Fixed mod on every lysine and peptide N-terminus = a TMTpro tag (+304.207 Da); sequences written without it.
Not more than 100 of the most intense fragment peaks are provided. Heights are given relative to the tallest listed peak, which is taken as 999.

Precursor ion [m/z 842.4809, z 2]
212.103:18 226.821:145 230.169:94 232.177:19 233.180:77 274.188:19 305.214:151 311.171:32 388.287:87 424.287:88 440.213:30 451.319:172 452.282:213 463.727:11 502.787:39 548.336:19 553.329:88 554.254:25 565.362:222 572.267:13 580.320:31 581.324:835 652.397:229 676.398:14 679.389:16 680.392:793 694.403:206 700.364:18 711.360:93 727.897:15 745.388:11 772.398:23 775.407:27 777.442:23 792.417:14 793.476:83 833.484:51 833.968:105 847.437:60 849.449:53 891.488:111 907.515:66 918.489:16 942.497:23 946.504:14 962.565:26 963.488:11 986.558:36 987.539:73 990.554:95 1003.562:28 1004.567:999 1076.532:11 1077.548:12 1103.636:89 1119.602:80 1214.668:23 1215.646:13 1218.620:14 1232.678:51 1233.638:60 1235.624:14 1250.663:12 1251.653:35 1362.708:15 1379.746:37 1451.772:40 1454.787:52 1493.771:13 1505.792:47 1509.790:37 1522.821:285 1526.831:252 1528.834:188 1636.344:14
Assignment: FEVPNVENK
Assignment confidence: 0.99
Also possible: none
Mods: only the fixed ones; Monoisotopic mass: 1682.9489 Da; Precursor mass error: -1.0 ppm; Explained intensity: 71%; Bond coverage: 8 of 8; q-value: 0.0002; Neutral mass: 1682.947 Da; Order not shown by the fragments: none
Annotation:
1004.567 y6+
581.324 b2+
680.392 b3+
652.397 a3+
565.362 y2+
452.282 b1+
694.403 y3+
451.319 y1+
305.214 intact tag
891.488 b5+
833.968 precursor-NH3++
990.554 b6+
1103.636 y7+
553.329 a2+
424.287 a1+
793.476 y4+
1119.602 b7+
987.539 y6-NH3+
907.515 y5+
1233.638 b8+
1232.678 y8+
502.787 y6++
986.558 y6-H2O+
311.171 VPN internal
440.213 EVPN internal
962.565 a6+
554.254 PNVEN internal
1214.668 y8-H2O+
777.442 b4+
548.336 y2-NH3+
212.103 PN internal
676.398 y3-H2O+

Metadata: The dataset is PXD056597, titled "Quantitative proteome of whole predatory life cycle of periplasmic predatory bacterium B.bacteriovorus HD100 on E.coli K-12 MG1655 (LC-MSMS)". The biological source of the sample is Bdellovibrio bacteriovorus HD100. Experimental condition: strain: HD100 and K-12 MG1655; material: cell pellet; genotype: wild type; medium: Ca/HEPES buffer. Enzymatic digestion was performed using trypsin. Source instrument: Orbitrap Fusion Lumos.